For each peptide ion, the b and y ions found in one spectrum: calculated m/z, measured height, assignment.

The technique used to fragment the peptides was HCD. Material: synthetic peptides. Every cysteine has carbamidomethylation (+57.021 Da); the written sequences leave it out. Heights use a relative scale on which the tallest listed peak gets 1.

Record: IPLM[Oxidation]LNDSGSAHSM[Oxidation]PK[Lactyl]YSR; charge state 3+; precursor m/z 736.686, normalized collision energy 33
(175.119, 0.65) (y1)
(211.144, 0.77) (b2)
(324.228, 0.18) (b3)
(471.264, 0.21) (b4)
(547.258, 0.37) (y8++)
(698.320, 0.37) (y12++)
(722.383, 1.00) (y5)
(755.833, 0.32) (y13++)
(869.397, 0.61) (y15++)
(942.914, 0.38) (y16++)
(956.451, 0.57) (y7)

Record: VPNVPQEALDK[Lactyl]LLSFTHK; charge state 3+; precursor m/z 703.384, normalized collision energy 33
(147.113, 0.18) (y1)
(197.128, 0.17) (b2)
(284.172, 0.37) (y2)
(311.171, 0.75) (b3)
(366.706, 0.08) (y6++)
(385.219, 0.23) (y3)
(410.240, 0.37) (b4)
(507.293, 0.03) (b5)
(523.306, 0.07) (y8++)
(532.288, 0.25) (y4)
(619.320, 0.86) (y5)
(635.351, 0.10) (b6)
(732.404, 1.00) (y6)
(764.394, 0.18) (b7)
(835.431, 0.22) (b8)
(845.488, 0.45) (y7)
(849.957, 0.61) (y14++)
(899.491, 0.10) (y15++)
(948.515, 0.11) (b9)
(1045.604, 0.27) (y8)
(1063.542, 0.24) (b10)
(1160.631, 0.35) (y9)
(1263.658, 0.13) (b11)
(1273.715, 0.15) (y10)
(1344.752, 0.13) (y11)
(1473.795, 0.13) (y12)
(1698.906, 0.06) (y14)

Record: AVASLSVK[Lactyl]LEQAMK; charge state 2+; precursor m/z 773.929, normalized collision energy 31
(147.113, 0.33) (y1)
(171.113, 1.00) (b2)
(242.150, 0.34) (b3)
(278.153, 0.15) (y2)
(329.182, 0.24) (b4)
(349.190, 0.26) (y3)
(442.266, 0.07) (b5)
(477.249, 0.32) (y4)
(509.784, 0.07) (y8++)
(553.300, 0.03) (y9++)
(599.838, 0.01) (b11++)
(606.292, 0.45) (y5)
(609.842, 0.12) (y10++)
(653.358, 0.01) (y11++)
(719.376, 0.48) (y6)
(738.411, 0.01) (y13++)
(828.483, 0.01) (b8)
(919.492, 0.59) (y7)
(1018.560, 0.25) (y8)
(1070.609, 0.03) (b10)
(1105.592, 0.75) (y9)
(1218.676, 0.16) (y10)
(1305.708, 0.21) (y11)
(1376.745, 0.05) (y12)
(1400.745, 0.01) (b13)

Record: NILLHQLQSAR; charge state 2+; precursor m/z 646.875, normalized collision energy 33
(175.119, 0.37) (y1)
(228.134, 0.71) (b2)
(246.156, 0.03) (y2)
(333.188, 0.11) (y3)
(341.218, 0.42) (b3)
(420.228, 0.41) (y7++)
(454.302, 0.05) (b4)
(461.247, 0.13) (y4)
(476.770, 0.13) (y8++)
(533.312, 0.20) (y9++)
(574.331, 0.31) (y5)
(589.854, 0.04) (y10++)
(591.361, 0.04) (b5)
(702.389, 0.50) (y6)
(719.420, 0.04) (b6)
(832.504, 0.03) (b7)
(839.448, 1.00) (y7)
(952.532, 0.68) (y8)
(1065.616, 0.56) (y9)

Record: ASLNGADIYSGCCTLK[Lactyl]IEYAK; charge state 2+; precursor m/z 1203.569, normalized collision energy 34
(147.113, 0.38) (y1)
(159.076, 0.15) (b2)
(218.150, 0.38) (y2)
(381.213, 0.64) (y3)
(443.225, 0.24) (b5)
(510.256, 1.00) (y4)
(623.340, 0.92) (y5)
(629.289, 0.42) (b7)
(823.456, 0.68) (y6)
(936.540, 0.18) (y7)
(1037.588, 0.18) (y8)